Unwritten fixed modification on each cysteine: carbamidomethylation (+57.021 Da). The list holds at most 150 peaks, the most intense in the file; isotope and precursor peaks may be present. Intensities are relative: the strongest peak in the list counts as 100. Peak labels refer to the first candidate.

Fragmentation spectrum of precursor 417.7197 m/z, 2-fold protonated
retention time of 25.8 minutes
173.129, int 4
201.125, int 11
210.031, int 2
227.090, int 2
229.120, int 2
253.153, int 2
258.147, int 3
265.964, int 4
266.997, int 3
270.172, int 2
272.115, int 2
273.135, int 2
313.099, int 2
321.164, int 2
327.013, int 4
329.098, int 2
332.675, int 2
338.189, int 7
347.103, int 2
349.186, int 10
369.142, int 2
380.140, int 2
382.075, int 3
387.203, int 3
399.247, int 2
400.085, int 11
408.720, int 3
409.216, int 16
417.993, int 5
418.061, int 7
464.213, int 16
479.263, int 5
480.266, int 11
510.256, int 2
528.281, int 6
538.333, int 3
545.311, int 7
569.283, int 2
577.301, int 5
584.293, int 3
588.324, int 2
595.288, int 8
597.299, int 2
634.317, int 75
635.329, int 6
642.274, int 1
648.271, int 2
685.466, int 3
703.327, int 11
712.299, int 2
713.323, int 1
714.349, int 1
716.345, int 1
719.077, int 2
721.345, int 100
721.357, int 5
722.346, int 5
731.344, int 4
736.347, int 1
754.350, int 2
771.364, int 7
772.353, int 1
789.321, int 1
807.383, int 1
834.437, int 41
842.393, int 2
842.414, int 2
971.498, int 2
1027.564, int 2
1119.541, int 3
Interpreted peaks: y3 at 349.186, y4 at 464.213, y5 at 577.301, y6 at 634.317, y7 at 721.345, b2 at 201.125, b3 at 258.147, a2 at 173.129, prec-18^2 at 408.720, prec-17^2 at 409.216, prec at 834.437, int LD at 229.120, y7 isotope at 722.346
Sequence: ISGLDSSR (99%)
Modifications: none; Elemental formula: C33H59N11O14; Mass error: +0.7 ppm; Intensity explained: 61%; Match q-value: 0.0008; Order taken from the database: S6-R8

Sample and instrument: Sample: Arabidopsis thaliana. The sample: material: leaf lipid droplets. Cleavage enzyme: trypsin. The spectra were recorded on TripleTOF 5600.